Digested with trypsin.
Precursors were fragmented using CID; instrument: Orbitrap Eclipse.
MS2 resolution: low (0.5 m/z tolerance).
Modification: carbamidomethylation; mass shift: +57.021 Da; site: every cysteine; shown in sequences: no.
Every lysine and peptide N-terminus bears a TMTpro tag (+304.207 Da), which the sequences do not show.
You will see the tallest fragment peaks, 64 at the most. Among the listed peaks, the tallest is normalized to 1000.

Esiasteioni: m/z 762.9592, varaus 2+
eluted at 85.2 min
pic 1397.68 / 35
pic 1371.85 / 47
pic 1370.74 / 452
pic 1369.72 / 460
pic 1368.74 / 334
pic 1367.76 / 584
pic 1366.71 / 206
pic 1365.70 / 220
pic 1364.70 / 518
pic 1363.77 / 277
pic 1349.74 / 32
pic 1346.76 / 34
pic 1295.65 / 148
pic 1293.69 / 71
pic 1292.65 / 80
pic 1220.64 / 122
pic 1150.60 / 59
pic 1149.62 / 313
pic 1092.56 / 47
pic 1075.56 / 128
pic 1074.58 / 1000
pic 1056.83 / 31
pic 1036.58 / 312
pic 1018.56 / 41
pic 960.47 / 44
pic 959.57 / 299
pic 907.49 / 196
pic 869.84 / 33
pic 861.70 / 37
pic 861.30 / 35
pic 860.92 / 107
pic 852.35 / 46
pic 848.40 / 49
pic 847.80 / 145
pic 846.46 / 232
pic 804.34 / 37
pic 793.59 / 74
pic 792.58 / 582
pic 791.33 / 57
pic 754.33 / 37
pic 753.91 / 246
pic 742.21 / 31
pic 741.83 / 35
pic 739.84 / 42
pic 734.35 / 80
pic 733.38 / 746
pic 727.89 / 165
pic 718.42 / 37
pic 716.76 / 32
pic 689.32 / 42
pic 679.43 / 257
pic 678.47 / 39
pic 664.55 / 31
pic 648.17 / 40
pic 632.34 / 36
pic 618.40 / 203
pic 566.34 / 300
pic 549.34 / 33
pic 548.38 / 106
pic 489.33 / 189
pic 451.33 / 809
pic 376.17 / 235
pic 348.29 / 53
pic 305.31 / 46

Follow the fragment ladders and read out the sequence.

The precursor, m/z 762.9592 with charge state 2+, has neutral mass 1523.904 Da.

y series (read from the C-terminus; start 19.018, water plus a proton):
y1 451.33: +432.31 = K(+304.21)
y2 566.34: +115.01 = D
y3 679.43: +113.09 = L/I
y4 792.58: +113.15 = L/I
y5 907.49: +114.91 = D
y6 1036.58: +129.09 = E
y7 1149.62: +113.04 = L/I
Last y -> MH+ (whole peptide): 375.29 = A with the terminal +304.21

b-ion series, N-terminus onward, starting at 1.007 (a proton):
b1 376.17: +375.16 = A with the terminal +304.21
b2 489.33: +113.16 = L/I
b3 618.40: +129.07 = E
b4 733.38: +114.98 = D
b5 846.46: +113.08 = L/I
b6 959.57: +113.11 = L/I
b7 1074.58: +115.01 = D
Step from the final b ion to the whole peptide (MH+ - H2O): 432.32 = K(+304.21)

The peptide assignment is AIEDLLDK, for which the calculated mass is 1523.906 Da. The steps do not tell L from I, so the letters chosen there are not shown by the ladders.

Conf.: 0.99
Peak annotations:
y1 +K 451.33
y2 +D 566.34
y3 +L 679.43
y4 +L 792.58
y5 +D 907.49
y6 +E 1036.58
y7 +I 1149.62
b1 +A 376.17
b2 +I 489.33
b3 +E 618.40
b4 +D 733.38
b5 +L 846.46
b6 +L 959.57
b7 +D 1074.58
y2-H2O 548.38
y6-H2O 1018.56
a1 348.29
precursor-H2O 2+ 753.91
b4 M+1 734.35
y4 M+1 793.59
b6 M+1 960.47
b7 M+1 1075.56
y7 M+1 1150.60